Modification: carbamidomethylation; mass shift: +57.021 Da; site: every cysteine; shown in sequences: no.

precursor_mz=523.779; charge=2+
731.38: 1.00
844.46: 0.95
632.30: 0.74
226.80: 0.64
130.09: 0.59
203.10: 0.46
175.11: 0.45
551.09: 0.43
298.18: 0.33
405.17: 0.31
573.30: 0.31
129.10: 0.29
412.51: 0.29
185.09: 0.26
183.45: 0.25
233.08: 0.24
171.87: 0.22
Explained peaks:
y6	632.30
y7	731.38
y8	844.46
b2	203.10
y1-H2O	129.10
y1-NH3	130.09
b2-H2O	185.09
b3-H2O	298.18
a2	175.11
Top candidate: TTLVNNDAAK
How sure: good, 90%
Other possibilities: n/a
Modified residues: none; Theoretical neutral mass: 1045.5404 Da; Cleavages seen: 3 of 9; Order taken from the database: N5-K10

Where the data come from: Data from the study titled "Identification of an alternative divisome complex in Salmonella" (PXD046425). Species of origin: Salmonella enterica subsp. enterica serovar Typhimurium str. SL1344. Sample details: strain: SL1344; material: membrane protein pull-down; genotype: deletion of PBP3SAL; medium: LB pH 4.6; time: mid-exponential phase; extract: NP-40 solubilised membrane proteins. The sample was digested using trypsin. Acquired on Orbitrap Exploris 240.